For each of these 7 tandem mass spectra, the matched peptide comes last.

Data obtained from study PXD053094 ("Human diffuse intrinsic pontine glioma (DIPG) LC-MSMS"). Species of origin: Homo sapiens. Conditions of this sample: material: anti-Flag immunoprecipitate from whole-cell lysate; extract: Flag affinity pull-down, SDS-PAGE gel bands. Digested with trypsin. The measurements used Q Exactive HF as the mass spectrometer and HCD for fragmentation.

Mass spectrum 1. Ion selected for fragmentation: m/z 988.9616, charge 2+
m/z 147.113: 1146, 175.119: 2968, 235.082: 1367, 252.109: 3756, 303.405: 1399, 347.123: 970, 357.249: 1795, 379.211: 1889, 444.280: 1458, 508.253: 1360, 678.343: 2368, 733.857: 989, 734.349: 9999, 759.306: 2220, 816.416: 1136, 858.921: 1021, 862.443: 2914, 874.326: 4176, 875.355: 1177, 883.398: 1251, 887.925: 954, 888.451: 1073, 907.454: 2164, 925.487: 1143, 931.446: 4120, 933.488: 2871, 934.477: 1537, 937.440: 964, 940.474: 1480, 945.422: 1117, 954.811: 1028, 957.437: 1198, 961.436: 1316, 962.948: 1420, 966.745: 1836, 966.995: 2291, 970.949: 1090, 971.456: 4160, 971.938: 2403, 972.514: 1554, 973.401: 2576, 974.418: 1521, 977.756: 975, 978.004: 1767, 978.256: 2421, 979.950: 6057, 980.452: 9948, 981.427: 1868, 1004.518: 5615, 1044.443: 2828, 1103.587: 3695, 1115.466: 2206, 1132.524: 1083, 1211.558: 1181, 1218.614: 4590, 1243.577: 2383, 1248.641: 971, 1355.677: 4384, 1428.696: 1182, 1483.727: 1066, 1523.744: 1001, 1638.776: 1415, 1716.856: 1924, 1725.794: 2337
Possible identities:
* DSGSFQHDVAAKPEEGFR [99%]
Mods: none
Chemical formula: C85H125N25O30
Protein: Homologous recombination OB-fold protein (HROB, Q8N3J3)
Taxon: Homo sapiens
Peak identities:
m/z 147.113: 1146 (?), 175.119: 2968 (y(1)), 235.082: 1367 (?), 252.109: 3756 (?), 303.405: 1399 (?), 347.123: 970 (b(4)), 357.249: 1795 (?), 379.211: 1889 (y(3)), 444.280: 1458 (?), 508.253: 1360 (y(4)), 678.343: 2368 (y(12)^2+), 733.857: 989 (y(13)-NH3^2+), 734.349: 9999 (y(6)), 759.306: 2220 (b(7)), 816.416: 1136 (?), 858.921: 1021 (?), 862.443: 2914 (y(7)), 874.326: 4176 (b(8)), 875.355: 1177 (?), 883.398: 1251 (?), 887.925: 954 (y(16)^2+), 888.451: 1073 (?), 907.454: 2164 (?), 925.487: 1143 (?), 931.446: 4120 (y(17)^2+), 933.488: 2871 (y(8)), 934.477: 1537 (?), 937.440: 964 (?), 940.474: 1480 (?), 945.422: 1117 (?), 954.811: 1028 (?), 957.437: 1198 (?), 961.436: 1316 (?), 962.948: 1420 (?), 966.745: 1836 (?), 966.995: 2291 (?), 970.949: 1090 (?), 971.456: 4160 (?), 971.938: 2403 (?), 972.514: 1554 (?), 973.401: 2576 (b(9)), 974.418: 1521 (?), 977.756: 975 (?), 978.004: 1767 (?), 978.256: 2421 (?), 979.950: 6057 (precursor-H2O^2+), 980.452: 9948 (precursor-NH3^2+), 981.427: 1868 (?), 1004.518: 5615 (y(9)), 1044.443: 2828 (b(10)), 1103.587: 3695 (y(10)), 1115.466: 2206 (b(11)), 1132.524: 1083 (?), 1211.558: 1181 (?), 1218.614: 4590 (y(11)), 1243.577: 2383 (b(12)), 1248.641: 971 (?), 1355.677: 4384 (y(12)), 1428.696: 1182 (?), 1483.727: 1066 (y(13)), 1523.744: 1001 (?), 1638.776: 1415 (?), 1716.856: 1924 (?), 1725.794: 2337 (?)

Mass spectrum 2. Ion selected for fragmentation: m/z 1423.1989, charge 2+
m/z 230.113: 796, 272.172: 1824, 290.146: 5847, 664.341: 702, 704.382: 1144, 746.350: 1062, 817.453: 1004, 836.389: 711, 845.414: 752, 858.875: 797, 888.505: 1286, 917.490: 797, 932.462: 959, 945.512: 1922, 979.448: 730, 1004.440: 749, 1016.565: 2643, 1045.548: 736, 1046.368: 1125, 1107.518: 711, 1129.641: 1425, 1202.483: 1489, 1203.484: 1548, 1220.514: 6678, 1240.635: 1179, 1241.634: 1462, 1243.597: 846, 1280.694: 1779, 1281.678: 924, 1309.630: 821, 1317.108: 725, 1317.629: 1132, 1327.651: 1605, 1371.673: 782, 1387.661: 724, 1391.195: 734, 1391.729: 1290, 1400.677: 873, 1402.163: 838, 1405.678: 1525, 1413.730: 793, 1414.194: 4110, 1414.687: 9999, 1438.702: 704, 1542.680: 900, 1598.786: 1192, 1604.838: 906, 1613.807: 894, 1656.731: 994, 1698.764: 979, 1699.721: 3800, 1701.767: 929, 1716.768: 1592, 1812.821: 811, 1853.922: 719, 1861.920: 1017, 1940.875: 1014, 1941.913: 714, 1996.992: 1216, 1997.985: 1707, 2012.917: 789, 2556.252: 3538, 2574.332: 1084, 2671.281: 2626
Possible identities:
* VIFWSALAGAIPLNGDSEEEANRDDR [99%]
Mods: none
Chemical formula: C123H189N35O43
Protein: Large subunit GTPase 1 homolog (LSG1, Q9H089)
Taxon: Homo sapiens
Peak identities:
m/z 230.113: 796 (?), 272.172: 1824 (?), 290.146: 5847 (y(2)), 664.341: 702 (?), 704.382: 1144 (b(6)), 746.350: 1062 (y(6)), 817.453: 1004 (b(7)), 836.389: 711 (?), 845.414: 752 (?), 858.875: 797 (y(15)^2+), 888.505: 1286 (b(8)), 917.490: 797 (?), 932.462: 959 (?), 945.512: 1922 (b(9)), 979.448: 730 (y(18)^2+), 1004.440: 749 (y(8)), 1016.565: 2643 (b(10)), 1045.548: 736 (?), 1046.368: 1125 (?), 1107.518: 711 (?), 1129.641: 1425 (b(11)), 1202.483: 1489 (y(10)-H2O), 1203.484: 1548 (y(10)-NH3), 1220.514: 6678 (y(10)), 1240.635: 1179 (?), 1241.634: 1462 (?), 1243.597: 846 (y(23)^2+), 1280.694: 1779 (?), 1281.678: 924 (?), 1309.630: 821 (?), 1317.108: 725 (y(24)^2+), 1317.629: 1132 (?), 1327.651: 1605 (?), 1371.673: 782 (?), 1387.661: 724 (?), 1391.195: 734 (?), 1391.729: 1290 (?), 1400.677: 873 (?), 1402.163: 838 (?), 1405.678: 1525 (?), 1413.730: 793 (?), 1414.194: 4110 (precursor-H2O^2+), 1414.687: 9999 (precursor-NH3^2+), 1438.702: 704 (?), 1542.680: 900 (?), 1598.786: 1192 (?), 1604.838: 906 (?), 1613.807: 894 (?), 1656.731: 994 (?), 1698.764: 979 (y(15)-H2O), 1699.721: 3800 (y(15)-NH3), 1701.767: 929 (?), 1716.768: 1592 (y(15)), 1812.821: 811 (y(16)-NH3), 1853.922: 719 (?), 1861.920: 1017 (?), 1940.875: 1014 (y(18)-NH3), 1941.913: 714 (?), 1996.992: 1216 (?), 1997.985: 1707 (?), 2012.917: 789 (?), 2556.252: 3538 (b(24)), 2574.332: 1084 (?), 2671.281: 2626 (b(25))

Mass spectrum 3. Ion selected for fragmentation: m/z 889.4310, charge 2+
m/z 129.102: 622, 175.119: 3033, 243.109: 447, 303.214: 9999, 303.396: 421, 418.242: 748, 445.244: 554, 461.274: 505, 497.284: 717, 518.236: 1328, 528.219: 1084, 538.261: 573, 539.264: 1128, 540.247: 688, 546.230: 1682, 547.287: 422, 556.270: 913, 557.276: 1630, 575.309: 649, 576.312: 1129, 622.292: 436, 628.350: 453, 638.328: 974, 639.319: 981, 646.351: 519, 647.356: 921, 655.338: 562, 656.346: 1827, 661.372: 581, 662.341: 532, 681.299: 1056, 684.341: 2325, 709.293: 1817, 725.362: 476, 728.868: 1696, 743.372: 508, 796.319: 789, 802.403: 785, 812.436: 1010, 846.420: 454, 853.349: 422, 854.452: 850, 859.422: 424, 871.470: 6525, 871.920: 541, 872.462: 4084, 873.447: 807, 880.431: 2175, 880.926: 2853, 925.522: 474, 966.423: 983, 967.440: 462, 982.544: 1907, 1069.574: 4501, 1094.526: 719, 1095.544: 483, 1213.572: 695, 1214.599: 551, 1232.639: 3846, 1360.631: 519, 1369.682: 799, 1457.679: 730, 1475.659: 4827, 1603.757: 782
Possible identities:
* SSFSHYSGLKHEDKR [99%]
Mods: none
Chemical formula: C77H116N24O25
Protein: SERPINE1 mRNA-binding protein 1 (SERBP1, Q8NC51)
Taxon: Homo sapiens
Peak identities:
m/z 129.102: 622 (?), 175.119: 3033 (y(1)), 243.109: 447 (?), 303.214: 9999 (y(2)), 303.396: 421 (?), 418.242: 748 (y(3)), 445.244: 554 (?), 461.274: 505 (?), 497.284: 717 (?), 518.236: 1328 (a(5)), 528.219: 1084 (b(5)-H2O), 538.261: 573 (?), 539.264: 1128 (?), 540.247: 688 (?), 546.230: 1682 (b(5)), 547.287: 422 (y(4)), 556.270: 913 (?), 557.276: 1630 (?), 575.309: 649 (?), 576.312: 1129 (?), 622.292: 436 (?), 628.350: 453 (?), 638.328: 974 (?), 639.319: 981 (?), 646.351: 519 (?), 647.356: 921 (?), 655.338: 562 (?), 656.346: 1827 (?), 661.372: 581 (?), 662.341: 532 (?), 681.299: 1056 (a(6)), 684.341: 2325 (y(5)), 709.293: 1817 (b(6)), 725.362: 476 (?), 728.868: 1696 (y(12)^2+), 743.372: 508 (?), 796.319: 789 (b(7)), 802.403: 785 (y(13)^2+), 812.436: 1010 (y(6)), 846.420: 454 (?), 853.349: 422 (b(8)), 854.452: 850 (?), 859.422: 424 (?), 871.470: 6525 (?), 871.920: 541 (?), 872.462: 4084 (?), 873.447: 807 (?), 880.431: 2175 (precursor-H2O^2+), 880.926: 2853 (precursor-NH3^2+), 925.522: 474 (y(7)), 966.423: 983 (b(9)), 967.440: 462 (?), 982.544: 1907 (y(8)), 1069.574: 4501 (y(9)), 1094.526: 719 (b(10)), 1095.544: 483 (?), 1213.572: 695 (b(11)-H2O), 1214.599: 551 (?), 1232.639: 3846 (y(10)), 1360.631: 519 (b(12)), 1369.682: 799 (?), 1457.679: 730 (?), 1475.659: 4827 (b(13)), 1603.757: 782 (b(14))

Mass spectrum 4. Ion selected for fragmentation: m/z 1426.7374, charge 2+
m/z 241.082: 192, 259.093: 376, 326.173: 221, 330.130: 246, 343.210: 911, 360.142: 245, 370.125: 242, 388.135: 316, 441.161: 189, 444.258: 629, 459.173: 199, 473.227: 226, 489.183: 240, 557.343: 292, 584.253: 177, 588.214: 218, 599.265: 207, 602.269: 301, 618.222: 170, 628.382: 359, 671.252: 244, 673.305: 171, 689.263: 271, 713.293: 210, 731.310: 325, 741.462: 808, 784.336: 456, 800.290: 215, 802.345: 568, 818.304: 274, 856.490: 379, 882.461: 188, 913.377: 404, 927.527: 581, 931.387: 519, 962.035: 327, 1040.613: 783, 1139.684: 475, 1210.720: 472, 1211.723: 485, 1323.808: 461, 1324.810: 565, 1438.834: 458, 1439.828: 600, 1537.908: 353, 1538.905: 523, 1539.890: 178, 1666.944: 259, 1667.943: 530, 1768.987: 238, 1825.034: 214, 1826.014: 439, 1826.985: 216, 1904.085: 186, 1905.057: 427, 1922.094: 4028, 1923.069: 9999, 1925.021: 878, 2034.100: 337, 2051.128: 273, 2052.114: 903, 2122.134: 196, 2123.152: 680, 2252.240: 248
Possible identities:
* LTEEEEAEPGTEVDLAVLADLALTPAR [99%]
Mods: none
Chemical formula: C123H202N30O47
Protein: Histone-lysine N-methyltransferase SETD1A (SETD1A, O15047)
Taxon: Homo sapiens
Peak identities:
m/z 241.082: 192 (internal-EE-H2O), 259.093: 376 (internal-EE), 326.173: 221 (b(3)-H2O), 330.130: 246 (internal-EEA), 343.210: 911 (y(3)), 360.142: 245 (internal-TEE), 370.125: 242 (internal-EEE-H2O), 388.135: 316 (internal-EEE), 441.161: 189 (?), 444.258: 629 (y(4)), 459.173: 199 (internal-EEEA), 473.227: 226 (b(4)), 489.183: 240 (internal-TEEE), 557.343: 292 (y(5)), 584.253: 177 (b(5)-H2O), 588.214: 218 (?), 599.265: 207 (?), 602.269: 301 (b(5)), 618.222: 170 (?), 628.382: 359 (y(6)), 671.252: 244 (?), 673.305: 171 (?), 689.263: 271 (?), 713.293: 210 (b(6)-H2O), 731.310: 325 (b(6)), 741.462: 808 (y(7)), 784.336: 456 (b(7)-H2O), 800.290: 215 (?), 802.345: 568 (b(7)), 818.304: 274 (?), 856.490: 379 (y(8)), 882.461: 188 (?), 913.377: 404 (b(8)-H2O), 927.527: 581 (y(9)), 931.387: 519 (b(8)), 962.035: 327 (?), 1040.613: 783 (y(10)), 1139.684: 475 (y(11)), 1210.720: 472 (y(12)), 1211.723: 485 (y(12) isotope), 1323.808: 461 (y(13)), 1324.810: 565 (y(13) isotope), 1438.834: 458 (y(14)), 1439.828: 600 (y(14) isotope), 1537.908: 353 (y(15)), 1538.905: 523 (y(15) isotope), 1539.890: 178 (?), 1666.944: 259 (y(16)), 1667.943: 530 (?), 1768.987: 238 (?), 1825.034: 214 (y(18)), 1826.014: 439 (?), 1826.985: 216 (?), 1904.085: 186 (?), 1905.057: 427 (y(19)-NH3), 1922.094: 4028 (?), 1923.069: 9999 (?), 1925.021: 878 (?), 2034.100: 337 (y(20)-NH3), 2051.128: 273 (y(20)), 2052.114: 903 (?), 2122.134: 196 (y(21)), 2123.152: 680 (?), 2252.240: 248 (?)

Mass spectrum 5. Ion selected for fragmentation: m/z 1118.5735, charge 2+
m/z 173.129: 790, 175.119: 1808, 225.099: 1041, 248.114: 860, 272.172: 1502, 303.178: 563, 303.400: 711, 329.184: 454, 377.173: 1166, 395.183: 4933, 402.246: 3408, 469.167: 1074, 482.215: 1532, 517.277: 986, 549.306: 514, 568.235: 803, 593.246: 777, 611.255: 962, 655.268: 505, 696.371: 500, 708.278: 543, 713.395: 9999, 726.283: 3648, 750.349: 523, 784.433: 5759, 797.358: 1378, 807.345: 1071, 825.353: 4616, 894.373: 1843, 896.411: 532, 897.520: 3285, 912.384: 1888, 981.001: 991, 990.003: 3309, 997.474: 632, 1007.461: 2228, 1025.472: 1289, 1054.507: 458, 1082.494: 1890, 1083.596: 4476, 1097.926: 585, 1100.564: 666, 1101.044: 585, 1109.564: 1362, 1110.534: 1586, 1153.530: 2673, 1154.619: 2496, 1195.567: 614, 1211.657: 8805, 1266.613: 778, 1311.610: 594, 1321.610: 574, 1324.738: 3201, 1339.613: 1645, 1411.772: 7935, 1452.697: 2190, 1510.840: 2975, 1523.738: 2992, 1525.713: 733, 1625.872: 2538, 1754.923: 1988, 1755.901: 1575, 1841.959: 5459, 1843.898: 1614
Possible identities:
* AWHSEDVSLGAWLAPVDVQR [90%]
Mods: none
Chemical formula: C101H150N28O30
Protein: Beta-1,3-galactosyltransferase 6 (B3GALT6, Q96L58)
Taxon: Homo sapiens
Peak identities:
m/z 173.129: 790 (?), 175.119: 1808 (y(1)), 225.099: 1041 (internal-HS), 248.114: 860 (?), 272.172: 1502 (?), 303.178: 563 (y(2)), 303.400: 711 (?), 329.184: 454 (internal-SLGA), 377.173: 1166 (b(3)-H2O), 395.183: 4933 (b(3)), 402.246: 3408 (y(3)), 469.167: 1074 (internal-HSED), 482.215: 1532 (b(4)), 517.277: 986 (y(4)), 549.306: 514 (?), 568.235: 803 (?), 593.246: 777 (b(5)-H2O), 611.255: 962 (b(5)), 655.268: 505 (?), 696.371: 500 (y(6)-NH3), 708.278: 543 (b(6)-H2O), 713.395: 9999 (y(6)), 726.283: 3648 (b(6)), 750.349: 523 (?), 784.433: 5759 (y(7)), 797.358: 1378 (a(7)), 807.345: 1071 (b(7)-H2O), 825.353: 4616 (b(7)), 894.373: 1843 (b(8)-H2O), 896.411: 532 (?), 897.520: 3285 (y(8)), 912.384: 1888 (b(8)), 981.001: 991 (y(18)-H2O^2+), 990.003: 3309 (y(18)^2+), 997.474: 632 (a(9)), 1007.461: 2228 (b(9)-H2O), 1025.472: 1289 (b(9)), 1054.507: 458 (?), 1082.494: 1890 (b(10)), 1083.596: 4476 (y(9)), 1097.926: 585 (?), 1100.564: 666 (?), 1101.044: 585 (?), 1109.564: 1362 (precursor-H2O^2+), 1110.534: 1586 (?), 1153.530: 2673 (b(11)), 1154.619: 2496 (?), 1195.567: 614 (?), 1211.657: 8805 (y(11)), 1266.613: 778 (?), 1311.610: 594 (a(12)), 1321.610: 574 (b(12)-H2O), 1324.738: 3201 (y(12)), 1339.613: 1645 (b(12)), 1411.772: 7935 (y(13)), 1452.697: 2190 (b(13)), 1510.840: 2975 (y(14)), 1523.738: 2992 (b(14)), 1525.713: 733 (?), 1625.872: 2538 (y(15)), 1754.923: 1988 (y(16)), 1755.901: 1575 (?), 1841.959: 5459 (y(17)), 1843.898: 1614 (?)

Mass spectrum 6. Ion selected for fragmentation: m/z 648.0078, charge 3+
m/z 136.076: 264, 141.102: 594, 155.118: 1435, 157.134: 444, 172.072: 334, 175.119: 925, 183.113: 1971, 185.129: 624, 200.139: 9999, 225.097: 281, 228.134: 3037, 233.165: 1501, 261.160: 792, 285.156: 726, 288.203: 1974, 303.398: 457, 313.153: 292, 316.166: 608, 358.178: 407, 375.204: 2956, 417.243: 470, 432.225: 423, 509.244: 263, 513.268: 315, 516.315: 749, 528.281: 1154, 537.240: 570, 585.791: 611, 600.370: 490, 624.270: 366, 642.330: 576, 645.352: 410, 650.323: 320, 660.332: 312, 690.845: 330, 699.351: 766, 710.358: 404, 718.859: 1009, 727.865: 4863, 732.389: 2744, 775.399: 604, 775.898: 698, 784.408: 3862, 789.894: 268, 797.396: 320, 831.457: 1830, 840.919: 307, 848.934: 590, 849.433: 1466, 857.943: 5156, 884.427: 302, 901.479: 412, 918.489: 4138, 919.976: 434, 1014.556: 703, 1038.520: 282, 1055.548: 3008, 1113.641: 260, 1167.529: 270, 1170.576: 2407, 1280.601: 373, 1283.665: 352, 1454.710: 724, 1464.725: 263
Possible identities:
* NLFIGNLDHSVSEVELR [99%]
Mods: none
Chemical formula: C85H136N24O28
Protein: Putative RNA-binding protein 15B (RBM15B, Q8NDT2)
Taxon: Homo sapiens
Peak identities:
m/z 136.076: 264 (?), 141.102: 594 (?), 155.118: 1435 (?), 157.134: 444 (?), 172.072: 334 (internal-GN), 175.119: 925 (y(1)), 183.113: 1971 (?), 185.129: 624 (?), 200.139: 9999 (a(2)), 225.097: 281 (internal-HS), 228.134: 3037 (b(2)), 233.165: 1501 (internal-LF-CO), 261.160: 792 (internal-LF), 285.156: 726 (internal-IGN), 288.203: 1974 (y(2)), 303.398: 457 (?), 313.153: 292 (?), 316.166: 608 (?), 358.178: 407 (b(3)-NH3), 375.204: 2956 (b(3)), 417.243: 470 (y(3)), 432.225: 423 (internal-FIGN), 509.244: 263 (?), 513.268: 315 (?), 516.315: 749 (y(4)), 528.281: 1154 (y(9)^2+), 537.240: 570 (?), 585.791: 611 (y(10)^2+), 600.370: 490 (?), 624.270: 366 (?), 642.330: 576 (y(11)^2+), 645.352: 410 (y(5)), 650.323: 320 (?), 660.332: 312 (?), 690.845: 330 (y(12)-NH3^2+), 699.351: 766 (y(12)^2+), 710.358: 404 (?), 718.859: 1009 (y(13)-H2O^2+), 727.865: 4863 (y(13)^2+), 732.389: 2744 (y(6)), 775.399: 604 (y(14)-H2O^2+), 775.898: 698 (y(14)-NH3^2+), 784.408: 3862 (y(14)^2+), 789.894: 268 (?), 797.396: 320 (?), 831.457: 1830 (y(7)), 840.919: 307 (?), 848.934: 590 (y(15)-H2O^2+), 849.433: 1466 (y(15)-NH3^2+), 857.943: 5156 (y(15)^2+), 884.427: 302 (?), 901.479: 412 (?), 918.489: 4138 (y(8)), 919.976: 434 (?), 1014.556: 703 (?), 1038.520: 282 (y(9)-NH3), 1055.548: 3008 (y(9)), 1113.641: 260 (?), 1167.529: 270 (?), 1170.576: 2407 (y(10)), 1280.601: 373 (?), 1283.665: 352 (y(11)), 1454.710: 724 (?), 1464.725: 263 (?)

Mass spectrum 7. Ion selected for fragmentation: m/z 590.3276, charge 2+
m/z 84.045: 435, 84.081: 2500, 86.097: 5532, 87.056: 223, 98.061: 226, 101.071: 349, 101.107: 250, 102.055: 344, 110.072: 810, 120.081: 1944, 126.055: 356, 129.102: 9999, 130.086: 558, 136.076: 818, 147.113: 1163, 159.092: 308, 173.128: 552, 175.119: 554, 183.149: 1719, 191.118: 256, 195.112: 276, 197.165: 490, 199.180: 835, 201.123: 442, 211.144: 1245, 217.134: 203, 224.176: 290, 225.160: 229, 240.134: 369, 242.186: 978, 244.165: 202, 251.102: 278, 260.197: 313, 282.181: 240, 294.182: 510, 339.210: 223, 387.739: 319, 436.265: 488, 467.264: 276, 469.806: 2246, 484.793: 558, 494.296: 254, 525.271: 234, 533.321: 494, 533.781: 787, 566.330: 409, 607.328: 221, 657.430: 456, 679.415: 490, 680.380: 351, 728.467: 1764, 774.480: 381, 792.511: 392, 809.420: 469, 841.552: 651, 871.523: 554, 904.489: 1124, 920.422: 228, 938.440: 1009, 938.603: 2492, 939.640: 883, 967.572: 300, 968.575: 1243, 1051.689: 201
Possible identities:
* LKEEWSLFK [99%]
Mods: none
Chemical formula: C57H86N12O15
Protein: Afadin- and alpha-actinin-binding protein (SSX2IP, Q9Y2D8)
Taxon: Homo sapiens
Peak identities:
m/z 84.045: 435 (E-H2O immonium), 84.081: 2500 (K-NH3 immonium), 86.097: 5532 (L/I immonium), 87.056: 223 (?), 98.061: 226 (?), 101.071: 349 (?), 101.107: 250 (K immonium), 102.055: 344 (E immonium), 110.072: 810 (?), 120.081: 1944 (F immonium), 126.055: 356 (?), 129.102: 9999 (y(1)-H2O), 130.086: 558 (y(1)-NH3), 136.076: 818 (?), 147.113: 1163 (y(1)), 159.092: 308 (W immonium), 173.128: 552 (?), 175.119: 554 (?), 183.149: 1719 (?), 191.118: 256 (?), 195.112: 276 (?), 197.165: 490 (?), 199.180: 835 (?), 201.123: 442 (?), 211.144: 1245 (?), 217.134: 203 (?), 224.176: 290 (b(2)-H2O), 225.160: 229 (b(2)-NH3), 240.134: 369 (?), 242.186: 978 (b(2)), 244.165: 202 (?), 251.102: 278 (?), 260.197: 313 (?), 282.181: 240 (?), 294.182: 510 (y(2)), 339.210: 223 (?), 387.739: 319 (?), 436.265: 488 (?), 467.264: 276 (?), 469.806: 2246 (?), 484.793: 558 (?), 494.296: 254 (y(4)), 525.271: 234 (y(8)-NH3^2+), 533.321: 494 (?), 533.781: 787 (y(8)^2+), 566.330: 409 (?), 607.328: 221 (?), 657.430: 456 (?), 679.415: 490 (?), 680.380: 351 (y(5)), 728.467: 1764 (?), 774.480: 381 (?), 792.511: 392 (?), 809.420: 469 (y(6)), 841.552: 651 (?), 871.523: 554 (?), 904.489: 1124 (?), 920.422: 228 (?), 938.440: 1009 (?), 938.603: 2492 (?), 939.640: 883 (?), 967.572: 300 (?), 968.575: 1243 (?), 1051.689: 201 (?)